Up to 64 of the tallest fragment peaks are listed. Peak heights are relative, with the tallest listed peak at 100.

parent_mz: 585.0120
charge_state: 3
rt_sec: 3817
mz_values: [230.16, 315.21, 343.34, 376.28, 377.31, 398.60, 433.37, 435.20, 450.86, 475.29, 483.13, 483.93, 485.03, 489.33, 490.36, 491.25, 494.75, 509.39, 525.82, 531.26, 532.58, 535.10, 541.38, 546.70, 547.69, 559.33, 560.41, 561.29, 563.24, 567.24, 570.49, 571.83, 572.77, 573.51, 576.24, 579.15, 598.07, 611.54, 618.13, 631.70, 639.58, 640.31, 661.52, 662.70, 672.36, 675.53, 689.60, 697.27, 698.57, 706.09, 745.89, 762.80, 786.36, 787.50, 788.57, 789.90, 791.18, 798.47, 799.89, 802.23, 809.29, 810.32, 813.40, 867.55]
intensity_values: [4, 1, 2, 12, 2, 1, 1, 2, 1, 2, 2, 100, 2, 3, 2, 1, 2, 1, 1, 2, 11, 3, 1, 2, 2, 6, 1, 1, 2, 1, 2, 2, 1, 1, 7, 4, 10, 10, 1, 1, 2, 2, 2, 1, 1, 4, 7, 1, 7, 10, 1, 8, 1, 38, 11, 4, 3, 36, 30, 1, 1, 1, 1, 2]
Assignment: unknown
Precursor neutral mass: 1752.014 Da

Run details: Organism: Homo sapiens. Experimental condition: material: cells (streptavidin-enriched proximity-labeled proteins); genotype: doxycycline-inducible AT1R-APEX overexpression; extract: biotin-streptavidin enrichment; method: TMT multiplexed labeling, Orbitrap. The proteins underwent trypsin digestion. Fragmentation was done with CID. Fragment tolerance: 0.5 m/z.